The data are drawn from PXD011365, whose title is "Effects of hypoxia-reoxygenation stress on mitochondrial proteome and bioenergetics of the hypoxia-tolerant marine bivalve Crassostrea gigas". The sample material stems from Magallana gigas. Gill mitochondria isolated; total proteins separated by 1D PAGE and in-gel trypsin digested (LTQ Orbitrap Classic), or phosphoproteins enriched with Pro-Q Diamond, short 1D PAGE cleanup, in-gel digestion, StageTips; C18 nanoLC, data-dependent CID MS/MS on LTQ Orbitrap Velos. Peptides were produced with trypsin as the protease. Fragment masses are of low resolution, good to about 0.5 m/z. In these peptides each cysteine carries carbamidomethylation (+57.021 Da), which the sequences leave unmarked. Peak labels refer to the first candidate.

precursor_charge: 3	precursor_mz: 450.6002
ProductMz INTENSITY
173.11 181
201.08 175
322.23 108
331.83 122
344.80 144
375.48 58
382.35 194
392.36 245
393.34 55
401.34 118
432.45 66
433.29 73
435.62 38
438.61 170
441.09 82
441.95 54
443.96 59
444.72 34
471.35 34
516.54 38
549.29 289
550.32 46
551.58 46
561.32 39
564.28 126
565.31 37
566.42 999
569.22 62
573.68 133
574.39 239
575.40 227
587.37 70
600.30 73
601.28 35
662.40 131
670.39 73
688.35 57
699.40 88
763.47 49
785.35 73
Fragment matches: 173.11 (a(2)) | 201.08 (b(2)) | 331.83 (y(6) 2+) | 344.80 (b(7) 2+) | 382.35 (y(7) 2+) | 392.36 (b(8)-H2O 2+) | 401.34 (b(8) 2+) | 438.61 (y(8) 2+) | 549.29 (y(5)) | 550.32 (y(5) 13C) | 566.42 (y(11)-H2O 2+) | 587.37 (b(6)) | 662.40 (y(6)) | 670.39 (b(7)-H2O) | 688.35 (b(7)) | 763.47 (y(7))
Best hit: TVVSSLTITSLTK (confidence 90%)
Modifications: none
Precursor error: -1.9 ppm
Cleavages seen: 5 of 12
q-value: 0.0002
Observed mass: 1348.779 Da
Order not shown by the fragments: T1-V2, V3-S5, T9-K13